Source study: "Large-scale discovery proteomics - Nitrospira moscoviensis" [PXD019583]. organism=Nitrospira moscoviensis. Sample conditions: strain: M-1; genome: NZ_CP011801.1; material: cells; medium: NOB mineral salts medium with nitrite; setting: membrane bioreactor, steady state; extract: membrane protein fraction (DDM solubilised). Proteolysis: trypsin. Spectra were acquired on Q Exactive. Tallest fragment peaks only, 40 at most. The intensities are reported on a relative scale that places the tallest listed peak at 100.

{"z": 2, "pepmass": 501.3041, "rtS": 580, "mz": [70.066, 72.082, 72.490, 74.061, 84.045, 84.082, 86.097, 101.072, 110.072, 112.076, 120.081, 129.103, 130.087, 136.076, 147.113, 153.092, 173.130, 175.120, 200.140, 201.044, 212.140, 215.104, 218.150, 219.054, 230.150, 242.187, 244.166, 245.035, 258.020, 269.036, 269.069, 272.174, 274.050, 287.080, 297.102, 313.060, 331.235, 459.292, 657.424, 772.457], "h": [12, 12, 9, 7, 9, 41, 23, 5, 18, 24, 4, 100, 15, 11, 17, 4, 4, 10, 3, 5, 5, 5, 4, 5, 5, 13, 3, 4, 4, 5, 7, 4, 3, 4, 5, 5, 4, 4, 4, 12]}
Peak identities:
mz,ion
147.11,y1 +K
331.24,y3 +AL
459.29,y4 +Q
657.42,y6 +VV
772.46,y7 +D
230.15,b2 +TK
129.10,y1-H2O
130.09,y1-NH3
242.19,y2-H2O
212.14,b2-H2O
74.06,a1
72.08,Imm-V
84.05,Imm-Q-NH3
84.08,Imm-K-NH3
86.10,Imm-L/I
101.07,Imm-Q
Possible sequences:
1. TKDVVQALK [high]
Modified residues: none
Formula: C44H80N12O14
Theoretical neutral mass: 1000.5917 Da
Precursor mass error: +1.9 ppm
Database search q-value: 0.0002
From protein: Putative Regulator protein, AsnC family (NITMOv2_2239, A0A0K2GCH1)
Position in protein: 16-24
Organism: Nitrospira moscoviensis
Neutral mass: 1000.594 Da
Residues whose order the peaks leave open: T1-K2, A7-L8